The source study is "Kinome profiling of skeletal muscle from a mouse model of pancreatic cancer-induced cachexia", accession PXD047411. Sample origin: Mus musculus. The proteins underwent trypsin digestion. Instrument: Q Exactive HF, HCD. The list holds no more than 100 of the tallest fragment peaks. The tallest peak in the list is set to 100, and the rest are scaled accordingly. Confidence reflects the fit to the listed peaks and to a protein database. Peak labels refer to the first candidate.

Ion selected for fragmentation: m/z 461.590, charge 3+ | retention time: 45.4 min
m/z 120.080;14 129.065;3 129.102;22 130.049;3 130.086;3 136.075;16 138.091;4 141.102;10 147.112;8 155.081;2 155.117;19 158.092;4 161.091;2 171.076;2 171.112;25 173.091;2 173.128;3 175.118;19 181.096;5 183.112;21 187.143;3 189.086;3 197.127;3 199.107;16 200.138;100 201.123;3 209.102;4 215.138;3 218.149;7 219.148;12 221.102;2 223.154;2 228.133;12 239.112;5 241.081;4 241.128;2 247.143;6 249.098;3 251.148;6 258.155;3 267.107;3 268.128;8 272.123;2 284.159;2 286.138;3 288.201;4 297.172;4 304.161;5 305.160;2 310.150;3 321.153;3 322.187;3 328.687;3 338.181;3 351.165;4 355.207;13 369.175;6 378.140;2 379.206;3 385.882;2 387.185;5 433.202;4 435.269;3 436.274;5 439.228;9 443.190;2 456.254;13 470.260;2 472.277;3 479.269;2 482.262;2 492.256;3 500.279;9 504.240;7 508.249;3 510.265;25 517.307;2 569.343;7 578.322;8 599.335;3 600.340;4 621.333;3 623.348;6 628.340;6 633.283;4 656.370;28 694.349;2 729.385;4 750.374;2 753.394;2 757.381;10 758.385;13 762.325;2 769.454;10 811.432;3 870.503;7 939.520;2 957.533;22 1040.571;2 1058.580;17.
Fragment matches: 147.112 y1 +K, 218.149 y2 +A, 355.207 y3 +H, 456.254 y4 +T, 569.343 y5 +L, 656.370 y6 +S, 328.687 y6^2, 769.454 y7 +L, 870.503 y8 +T, 957.533 y9 +S, 479.269 y9^2, 1058.580 y10 +T, 578.322 y11^2 +P, 385.882 y11^3, 228.133 b2 +NL, 129.102 y1-18, 130.086 y1-17, 201.123 y2-17, 338.181 y3-17, 439.228 y4-17, 939.520 y9-18, 470.260 y9-18^2, 1040.571 y10-18, 200.138 a2, 268.128 internal-PTS-18, 286.138 internal-PTS, 310.150 internal-THA, 387.185 internal-PTST
Best match: NLPTSTLSLTHAK
Estimated probability: 0.99
Could also be: none
Mods: none | Elemental formula: C60H103N17O20 | Bonds covered: 11 of 12 | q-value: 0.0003 | Protein's organism: Mus musculus | Neutral mass: 1381.748 Da | Stretches of unproven order: N1-L2